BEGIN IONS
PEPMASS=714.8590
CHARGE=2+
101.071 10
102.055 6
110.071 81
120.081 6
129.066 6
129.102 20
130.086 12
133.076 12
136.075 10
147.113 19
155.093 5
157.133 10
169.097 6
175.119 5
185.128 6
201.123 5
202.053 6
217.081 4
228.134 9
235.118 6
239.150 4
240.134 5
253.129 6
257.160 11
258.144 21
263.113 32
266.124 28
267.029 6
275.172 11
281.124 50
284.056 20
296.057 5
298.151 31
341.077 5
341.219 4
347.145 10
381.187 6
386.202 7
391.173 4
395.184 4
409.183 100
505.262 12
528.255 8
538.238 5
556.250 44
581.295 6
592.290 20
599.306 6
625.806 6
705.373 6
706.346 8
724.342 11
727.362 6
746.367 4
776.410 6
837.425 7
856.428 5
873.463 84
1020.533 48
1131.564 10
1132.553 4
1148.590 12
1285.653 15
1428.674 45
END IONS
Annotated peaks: 101.071 Imm-Q; 102.055 Imm-E; 110.071 Imm-H; 120.081 Imm-F; 129.102 y1-18; 130.086 y1-17; 147.113 y1; 157.133 internal AL-28; 169.097 internal PA; 185.128 internal AL; 201.123 internal LS; 253.129 a2; 257.160 y2-18; 258.144 y2-17; 263.113 b2-18; 266.124 internal HQ; 275.172 y2; 281.124 b2; 381.187 a3; 386.202 y3-18; 391.173 b3-18; 409.183 b3; 505.262 y4; 528.255 a4; 538.238 b4-18; 556.250 b4; 592.290 y5; 599.306 internal PALSTE; 705.373 y6; 706.346 parent-17^2+; 724.342 b6; 776.410 y7; 837.425 b7; 856.428 y8-17; 873.463 y8; 1020.533 y9; 1131.564 y10-17; 1148.590 y10; 1285.653 y11
Best hit: (ac)-THQFPALSTEQK
ID confidence: 0.99
Modifications: acetylation on the N-terminus; Molecular formula: C63H97N17O21; Monoisotopic mass: 1427.7045 Da; Matched intensity: 77%; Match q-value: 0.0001; Source protein: Fructose-bisphosphate aldolase B (aldob, Q8JH71); Location: 2-13; Measured neutral mass: 1427.703 Da; Residues the ladder does not order: T9-E10

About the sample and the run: Species of origin: Danio rerio. Conditions of this sample: material: larval heads. Digestion: trypsin. MS/MS acquired on Q Exactive. Fragment peaks have been charge-reduced to 1+ wherever their charge could be determined.